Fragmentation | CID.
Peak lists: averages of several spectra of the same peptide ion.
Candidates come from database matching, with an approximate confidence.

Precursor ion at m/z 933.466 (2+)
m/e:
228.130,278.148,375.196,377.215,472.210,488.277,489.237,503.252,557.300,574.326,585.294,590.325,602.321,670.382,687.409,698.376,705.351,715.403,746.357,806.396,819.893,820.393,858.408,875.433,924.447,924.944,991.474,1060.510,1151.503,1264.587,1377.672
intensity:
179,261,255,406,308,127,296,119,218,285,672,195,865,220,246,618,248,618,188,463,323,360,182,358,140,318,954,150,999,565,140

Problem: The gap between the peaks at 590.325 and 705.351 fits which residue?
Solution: That is a gap of 115.026, so it matches aspartate (D) (residue mass 115.027).

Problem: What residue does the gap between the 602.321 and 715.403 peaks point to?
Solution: The peaks are 113.082 apart, matching leucine or isoleucine (L/I) with residue mass 113.084.

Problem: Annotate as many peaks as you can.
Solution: 278.15 y2; 377.22 y3; 590.33 y5; 705.35 y6; 806.40 y7; 991.47 y9; 1151.50 y10; 1264.59 y11; 1377.67 y12; 746.36 y13(2+); 819.89 y14(2+); 228.13 b3; 375.20 b4; 489.24 b5; 602.32 b6; 715.40 b7; 875.43 b8; 1060.51 b10; 472.21 b5-17; 585.29 b6-17; 698.38 b7-17; 858.41 b8-17; 574.33 a6; 687.41 a7; 924.45 prec-18(2+); 924.94 prec-17(2+); 488.28 FNLL internal; 820.39 y14(2+)+i

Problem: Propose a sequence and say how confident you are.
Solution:
- GAVFNLLC[Carbamidomethyl]GQTDNVVMK	near certain

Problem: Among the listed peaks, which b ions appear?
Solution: b3, b4, b5, b6, b7, b8 and b10.

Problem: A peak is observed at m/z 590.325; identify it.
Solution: m/z 590.325: y5, the last 5 residues (NVVMK), charge 1+.